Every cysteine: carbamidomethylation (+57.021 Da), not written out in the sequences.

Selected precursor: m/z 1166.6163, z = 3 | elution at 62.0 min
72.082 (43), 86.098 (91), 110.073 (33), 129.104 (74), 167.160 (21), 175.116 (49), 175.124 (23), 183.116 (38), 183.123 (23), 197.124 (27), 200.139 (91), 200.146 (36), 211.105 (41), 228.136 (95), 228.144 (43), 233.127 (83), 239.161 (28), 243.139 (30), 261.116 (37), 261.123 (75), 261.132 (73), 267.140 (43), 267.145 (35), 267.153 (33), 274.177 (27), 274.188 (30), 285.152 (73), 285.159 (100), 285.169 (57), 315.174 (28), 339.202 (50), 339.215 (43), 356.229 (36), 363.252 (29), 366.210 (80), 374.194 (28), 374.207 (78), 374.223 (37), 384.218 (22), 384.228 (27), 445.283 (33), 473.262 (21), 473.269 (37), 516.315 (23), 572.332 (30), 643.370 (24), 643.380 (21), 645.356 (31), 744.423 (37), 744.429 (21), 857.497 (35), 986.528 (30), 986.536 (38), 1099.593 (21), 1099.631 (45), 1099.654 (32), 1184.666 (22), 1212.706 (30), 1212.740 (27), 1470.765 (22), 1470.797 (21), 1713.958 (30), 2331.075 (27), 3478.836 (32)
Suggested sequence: QVGVPYIVVALNKADMVDDEEILELVELEVR (confidence 90%)
PTMs: none | Chemical formula: C156H257N37O51S | Calculated mass: 3496.8375 Da | Precursor mass error: -3.0 ppm | Explained intensity: 41% | Source protein: Elongation factor Tu (tuf, A0ABN8UYK9) | Protein's organism: Streptomyces globisporus | Observed mass: 3496.827 Da | Residues whose order the peaks leave open: Q1-V2, P5-D19, L28-E29
Peak annotations:
72.082 43 Imm-V
86.098 91 Imm-L/I
110.073 33 unknown
129.104 74 unknown
167.160 21 unknown
175.116 49 y1
175.124 23 unknown
183.116 38 unknown
183.123 23 unknown
197.124 27 unknown
200.139 91 a2
200.146 36 unknown
211.105 41 b2-NH3
228.136 95 b2
228.144 43 unknown
233.127 83 unknown
239.161 28 unknown
243.139 30 unknown
261.116 37 unknown
261.123 75 unknown
261.132 73 unknown
267.140 43 unknown
267.145 35 b3-H2O
267.153 33 unknown
274.177 27 unknown
274.188 30 y2
285.152 73 unknown
285.159 100 b3
285.169 57 unknown
315.174 28 unknown
339.202 50 unknown
339.215 43 unknown
356.229 36 a4
363.252 29 unknown
366.210 80 b4-H2O
374.194 28 unknown
374.207 78 PYI internal
374.223 37 unknown
384.218 22 unknown
384.228 27 b4
445.283 33 unknown
473.262 21 unknown
473.269 37 unknown
516.315 23 y4
572.332 30 unknown
643.370 24 unknown
643.380 21 PYIVVA internal
645.356 31 y5
744.423 37 y6
744.429 21 unknown
857.497 35 y7
986.528 30 unknown
986.536 38 y8
1099.593 21 unknown
1099.631 45 y9
1099.654 32 unknown
1184.666 22 unknown
1212.706 30 y10
1212.740 27 unknown
1470.765 22 unknown
1470.797 21 y12
1713.958 30 unknown
2331.075 27 unknown
3478.836 32 unknown

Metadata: Organism of origin: Streptomyces globisporus. Sample conditions: material: mycelium; setting: rhizosphere isolate of wild medicinal plants; medium: ISP-4 broth; time: 3 days growth; extract: intracellular proteins, tryptic digest. Cleavage enzyme: trypsin. For these measurements the instrument was TripleTOF 5600.